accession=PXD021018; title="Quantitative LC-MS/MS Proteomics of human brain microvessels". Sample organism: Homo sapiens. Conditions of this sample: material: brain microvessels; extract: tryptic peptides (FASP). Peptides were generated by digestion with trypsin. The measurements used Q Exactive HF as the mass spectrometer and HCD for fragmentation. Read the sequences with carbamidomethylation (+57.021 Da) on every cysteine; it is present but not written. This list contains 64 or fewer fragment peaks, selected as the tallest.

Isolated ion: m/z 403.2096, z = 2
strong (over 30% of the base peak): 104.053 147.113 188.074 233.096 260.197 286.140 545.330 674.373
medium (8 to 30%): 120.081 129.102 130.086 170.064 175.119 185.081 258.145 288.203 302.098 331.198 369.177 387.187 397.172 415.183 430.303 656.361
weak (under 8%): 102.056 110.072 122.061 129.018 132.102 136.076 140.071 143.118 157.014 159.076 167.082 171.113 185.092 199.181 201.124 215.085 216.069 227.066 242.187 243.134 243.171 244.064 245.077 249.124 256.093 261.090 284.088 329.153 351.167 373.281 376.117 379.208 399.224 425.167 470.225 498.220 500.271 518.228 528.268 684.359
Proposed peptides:
1) MEDGLIK | confident, 99%
Modified residues: none | Formula: C34H60N8O12S | Calculated monoisotopic mass: 804.4051 Da | Share of listed intensity explained: 69% | Precursor neutral mass: 804.405 Da | Order not shown by the fragments: none
Fragment ions:
immonium E	102.056
immonium M	104.053
y1-18	129.102
y1-17	130.086
int GL-28	143.118
y1	147.113
int GL	171.113
int ED-18	227.066
a2	233.096
y2-18	242.187
y2-17	243.171
int ED	245.077
y2	260.197
b2	261.090
int EDG-18	284.088
int DGL	286.140
int EDG	302.098
y3	373.281
b3	376.117
int DGLI	399.224
int EDGL	415.183
y4	430.303
y5	545.330
y6-18	656.361
y6	674.373